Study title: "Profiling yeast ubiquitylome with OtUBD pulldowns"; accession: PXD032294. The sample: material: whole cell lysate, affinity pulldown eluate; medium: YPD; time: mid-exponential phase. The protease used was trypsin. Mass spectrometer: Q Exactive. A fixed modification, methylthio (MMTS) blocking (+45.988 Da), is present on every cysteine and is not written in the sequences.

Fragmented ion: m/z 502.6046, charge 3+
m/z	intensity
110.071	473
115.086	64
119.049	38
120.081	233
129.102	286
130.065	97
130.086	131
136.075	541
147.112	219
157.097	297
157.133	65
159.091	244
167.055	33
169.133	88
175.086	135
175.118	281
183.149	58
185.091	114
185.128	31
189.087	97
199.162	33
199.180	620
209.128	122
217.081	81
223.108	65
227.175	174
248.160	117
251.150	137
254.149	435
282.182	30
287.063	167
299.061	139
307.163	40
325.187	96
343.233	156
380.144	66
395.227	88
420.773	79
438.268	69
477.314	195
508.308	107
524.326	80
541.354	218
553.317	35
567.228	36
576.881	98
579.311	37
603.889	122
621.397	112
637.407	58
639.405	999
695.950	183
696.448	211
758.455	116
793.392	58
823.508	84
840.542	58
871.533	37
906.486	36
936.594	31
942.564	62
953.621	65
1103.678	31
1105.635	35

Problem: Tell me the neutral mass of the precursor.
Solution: Using (m/z − 1.00728) × 3, the mass is 1504.792 Da.

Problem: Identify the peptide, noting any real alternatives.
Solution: SPSEYALHILFTK
Confidence: 99%
Lower-ranked matches: none close

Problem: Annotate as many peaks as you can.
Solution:
110.07	imm. H
120.08	imm. F
129.10	y(1)-H2O
130.09	y(1)-NH3
136.08	imm. Y
147.11	y(1)
157.10	a(2)
185.09	b(2)
248.16	y(2)
380.14	int(SEY)
395.23	y(3)
477.31	int(LHIL)
508.31	y(4)
553.32	y(9)++
621.40	y(5)
758.46	y(6)
871.53	y(7)
942.56	y(8)
1105.64	y(9)

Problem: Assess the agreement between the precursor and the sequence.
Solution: The calculated value is m/z 502.6048, and the resulting error is -0.4 ppm.